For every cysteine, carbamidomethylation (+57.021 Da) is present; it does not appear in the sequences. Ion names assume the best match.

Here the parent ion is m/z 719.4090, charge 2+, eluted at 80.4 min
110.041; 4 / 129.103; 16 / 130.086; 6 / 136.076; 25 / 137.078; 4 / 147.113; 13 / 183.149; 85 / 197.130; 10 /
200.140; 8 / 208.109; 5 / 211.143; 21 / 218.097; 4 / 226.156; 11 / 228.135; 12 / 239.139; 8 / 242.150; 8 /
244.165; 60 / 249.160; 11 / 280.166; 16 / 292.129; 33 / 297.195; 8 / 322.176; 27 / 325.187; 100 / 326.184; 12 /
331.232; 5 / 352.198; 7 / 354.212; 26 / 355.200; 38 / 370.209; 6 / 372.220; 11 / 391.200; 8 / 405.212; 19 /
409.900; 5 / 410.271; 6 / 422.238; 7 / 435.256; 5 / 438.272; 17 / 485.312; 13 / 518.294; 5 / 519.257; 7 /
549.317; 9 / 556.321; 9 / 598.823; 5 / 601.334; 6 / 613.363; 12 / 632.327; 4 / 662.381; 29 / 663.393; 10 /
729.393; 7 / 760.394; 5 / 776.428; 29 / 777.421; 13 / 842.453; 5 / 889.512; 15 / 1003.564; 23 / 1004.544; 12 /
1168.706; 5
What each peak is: y1 +K (147.113), y2 +P (244.165), y3 +Q (372.220), y4 +I (485.312), y5 +Q (613.363), y6 +Y (776.428), y7 +L (889.512), y8 +N (1003.564), b3 +[Gln->pyro-Glu]-QLP (322.176), b4 +L (435.256), b6 +NL (662.381), y1-H2O (129.103), y1-NH3 (130.086), y2-H2O (226.156), y3-H2O (354.212), y3-NH3 (355.200), a2 (197.130), int. PLN (325.187), int. QIQ (370.209), int. NLY (391.200), int. LYQ (405.212), int. LPLN (438.272), int. LYQI (518.294), int. NLYQ (519.257), int. PLNLY (601.334), int. PLNLYQ (729.393), Y immonium (136.076), Y immonium 13C (137.078)
Best candidate: [Gln->pyro-Glu]-QLPLNLYQIQPK 99%
Mods: cyclisation to pyroglutamate on the N-terminus; Precursor mass error: +0.5 ppm; Bond coverage: 9 of 11; From protein: Proline--tRNA ligase (proS, Q04MI4)

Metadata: Species listed for the study: Streptococcus pneumoniae TIGR4 and Streptococcus pneumoniae D39. Protease for the digest: trypsin. Data acquired on Q Exactive HF.